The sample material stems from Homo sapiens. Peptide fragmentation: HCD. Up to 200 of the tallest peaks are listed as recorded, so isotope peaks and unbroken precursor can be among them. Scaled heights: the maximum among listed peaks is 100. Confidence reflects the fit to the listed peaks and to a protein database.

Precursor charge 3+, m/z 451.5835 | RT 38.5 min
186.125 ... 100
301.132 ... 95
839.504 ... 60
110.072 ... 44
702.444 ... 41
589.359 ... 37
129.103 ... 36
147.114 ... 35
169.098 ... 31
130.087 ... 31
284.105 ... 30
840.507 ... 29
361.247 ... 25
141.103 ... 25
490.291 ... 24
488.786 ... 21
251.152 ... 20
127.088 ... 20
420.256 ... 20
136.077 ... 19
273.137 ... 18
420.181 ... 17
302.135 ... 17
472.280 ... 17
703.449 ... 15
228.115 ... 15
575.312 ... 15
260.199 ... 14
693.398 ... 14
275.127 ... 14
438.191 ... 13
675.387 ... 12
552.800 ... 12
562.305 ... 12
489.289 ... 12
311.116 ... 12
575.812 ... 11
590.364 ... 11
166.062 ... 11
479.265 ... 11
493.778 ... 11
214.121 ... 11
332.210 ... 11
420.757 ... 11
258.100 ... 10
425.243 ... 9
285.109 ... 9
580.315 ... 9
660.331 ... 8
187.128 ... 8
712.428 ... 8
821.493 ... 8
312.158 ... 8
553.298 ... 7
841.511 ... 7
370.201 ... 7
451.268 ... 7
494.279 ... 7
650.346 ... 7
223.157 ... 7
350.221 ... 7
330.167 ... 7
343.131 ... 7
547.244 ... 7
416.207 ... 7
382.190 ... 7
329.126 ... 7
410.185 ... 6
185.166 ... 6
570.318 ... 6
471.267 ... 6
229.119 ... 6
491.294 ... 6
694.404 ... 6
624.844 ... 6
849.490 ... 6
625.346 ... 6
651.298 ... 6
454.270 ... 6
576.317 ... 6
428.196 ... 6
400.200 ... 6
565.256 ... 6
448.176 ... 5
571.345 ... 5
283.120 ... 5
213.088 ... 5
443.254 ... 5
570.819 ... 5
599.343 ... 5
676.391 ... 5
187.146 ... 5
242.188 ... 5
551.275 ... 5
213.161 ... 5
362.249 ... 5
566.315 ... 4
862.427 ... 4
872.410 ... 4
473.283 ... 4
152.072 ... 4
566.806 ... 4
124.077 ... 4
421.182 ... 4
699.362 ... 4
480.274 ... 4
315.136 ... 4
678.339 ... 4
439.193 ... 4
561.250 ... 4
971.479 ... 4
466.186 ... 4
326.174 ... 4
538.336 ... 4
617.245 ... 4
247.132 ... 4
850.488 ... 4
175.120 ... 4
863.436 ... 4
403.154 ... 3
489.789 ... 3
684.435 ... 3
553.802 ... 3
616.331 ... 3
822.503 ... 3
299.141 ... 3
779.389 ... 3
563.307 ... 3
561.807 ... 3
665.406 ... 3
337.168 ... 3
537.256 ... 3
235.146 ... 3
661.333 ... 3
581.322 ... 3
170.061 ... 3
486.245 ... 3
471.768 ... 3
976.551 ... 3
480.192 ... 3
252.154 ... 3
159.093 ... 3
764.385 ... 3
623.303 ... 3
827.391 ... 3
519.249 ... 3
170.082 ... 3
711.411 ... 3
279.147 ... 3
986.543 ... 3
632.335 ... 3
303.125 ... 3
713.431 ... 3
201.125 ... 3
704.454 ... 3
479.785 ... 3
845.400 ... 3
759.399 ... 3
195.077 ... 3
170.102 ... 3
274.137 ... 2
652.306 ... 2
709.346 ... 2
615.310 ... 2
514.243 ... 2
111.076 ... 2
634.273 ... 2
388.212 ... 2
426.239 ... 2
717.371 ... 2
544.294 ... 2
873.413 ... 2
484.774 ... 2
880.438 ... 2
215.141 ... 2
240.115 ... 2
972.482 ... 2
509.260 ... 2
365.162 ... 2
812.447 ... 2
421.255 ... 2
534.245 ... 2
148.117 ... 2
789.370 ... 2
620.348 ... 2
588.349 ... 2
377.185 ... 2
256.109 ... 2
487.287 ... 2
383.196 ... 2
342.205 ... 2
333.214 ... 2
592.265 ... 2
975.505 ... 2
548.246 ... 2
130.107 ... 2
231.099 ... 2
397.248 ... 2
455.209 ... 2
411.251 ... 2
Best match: NVYHHLVETLK, 0.99
Share of listed intensity explained: 59%
Species: Homo sapiens
Precursor neutral mass: 1351.729 Da
Explained peaks:
110.072 → imm H
111.076 → imm H isotope
129.103 → y1-18
130.087 → y1-17
130.107 → y1-18 isotope
136.077 → imm Y
147.114 → y1
148.117 → y1 isotope
185.166 → int(LV-28)
186.125 → a2
187.128 → a2 isotope
187.146 → int(TL-28)
201.125 → int(VE-28)
213.088 → int(ET-18)
213.161 → int(LV)
214.121 → b2
215.141 → int(TL)
223.157 → int(HL-28)
229.119 → int(VE)
231.099 → int(ET)
242.188 → y2-18
247.132 → int(HH-28)
251.152 → int(HL)
252.154 → int(HL) isotope
260.199 → y2
273.137 → int(YH-28)
274.137 → int(YH-28) isotope
275.127 → int(HH)
301.132 → int(YH)
302.135 → int(YH) isotope
312.158 → int(VET-18)
330.167 → int(VET)
342.205 → int(LVE)
350.221 → int(HLV)
361.247 → y3
362.249 → y3 isotope
377.185 → b3
388.212 → int(HHL)
400.200 → int(VYH)
411.251 → y7-18(2+)
420.256 → y7(2+)
420.757 → y7(2+) isotope
421.255 → y7(2+) 2nd isotope
438.191 → int(YHH)
439.193 → int(YHH) isotope
443.254 → int(LVET)
472.280 → y4-18
473.283 → y4-18 isotope
479.265 → int(HLVE)
479.785 → y8-18(2+)
488.786 → y8(2+)
489.289 → y8(2+) isotope
489.789 → y8(2+) 2nd isotope
490.291 → y4
491.294 → y4 isotope
514.243 → b4
537.256 → int(VYHH)
551.275 → int(YHHL)
561.807 → y9-17(2+)
570.318 → y9(2+)
570.819 → y9(2+) isotope
571.345 → y5-18
589.359 → y5
590.364 → y5 isotope
634.273 → b5-17
651.298 → b5
652.306 → b5 isotope
684.435 → y6-18
702.444 → y6
703.449 → y6 isotope
704.454 → y6 2nd isotope
764.385 → b6
821.493 → y7-18
822.503 → y7-18 isotope
839.504 → y7
840.507 → y7 isotope
841.511 → y7 2nd isotope